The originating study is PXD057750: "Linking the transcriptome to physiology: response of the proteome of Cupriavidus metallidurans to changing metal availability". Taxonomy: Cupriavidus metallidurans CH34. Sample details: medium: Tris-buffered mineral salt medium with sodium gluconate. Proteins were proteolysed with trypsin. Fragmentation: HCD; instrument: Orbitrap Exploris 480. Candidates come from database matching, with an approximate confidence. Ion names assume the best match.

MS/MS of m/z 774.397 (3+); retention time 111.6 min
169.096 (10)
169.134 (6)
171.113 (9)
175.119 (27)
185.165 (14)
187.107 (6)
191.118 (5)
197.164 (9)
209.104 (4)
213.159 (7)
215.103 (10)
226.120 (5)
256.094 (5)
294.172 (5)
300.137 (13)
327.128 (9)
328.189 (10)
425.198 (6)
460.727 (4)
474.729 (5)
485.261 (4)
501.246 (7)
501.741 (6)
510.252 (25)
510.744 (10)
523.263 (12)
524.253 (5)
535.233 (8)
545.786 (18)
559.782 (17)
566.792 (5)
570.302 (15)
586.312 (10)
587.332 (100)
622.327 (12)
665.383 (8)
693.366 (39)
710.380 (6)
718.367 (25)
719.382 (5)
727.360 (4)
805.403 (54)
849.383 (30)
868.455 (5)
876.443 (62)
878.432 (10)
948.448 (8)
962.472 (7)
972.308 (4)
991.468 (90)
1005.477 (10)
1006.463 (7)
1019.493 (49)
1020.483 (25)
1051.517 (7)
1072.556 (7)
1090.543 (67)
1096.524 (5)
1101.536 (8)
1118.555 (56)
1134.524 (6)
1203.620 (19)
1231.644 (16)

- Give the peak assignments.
    175.119 y1 +R
  587.332 y5
  294.172 y5++
  718.367 y6 +M
  805.403 y7 +S
  876.443 y8 +A
  991.468 y9 +D
  1090.543 y10 +V
  1203.620 y11 +I
  171.113 b2 +GI
  622.327 b6
  693.366 b7 +A
  1019.493 b10 +PND
  510.252 b10++
  1118.555 b11 +V
  559.782 b11++
  1231.644 b12 +I
  570.302 y5-NH3
  501.246 b10-H2O++
  501.741 b10-NH3++
  1101.536 b11-NH3
  169.096 AP internal
  185.165 VI-CO internal
  187.107 DV-CO internal
  209.104 HA internal
  213.159 VI internal
  215.103 DV internal
  300.137 MPA internal
  327.128 PND internal
  328.189 DVI internal

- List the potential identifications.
  GISNLHAPNDVIVDASMPAMIR
P(correct): 99%

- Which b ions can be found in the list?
  b2, b6, b7, b10, b11 and b12.

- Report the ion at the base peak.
  The identity of the m/z 587.332 peak is y5: the last 5 residues (PAMIR), charge 1+.

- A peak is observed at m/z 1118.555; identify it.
  The peak at m/z 1118.555 is b11: the first 11 residues (GISNLHAPNDV), charge 1+.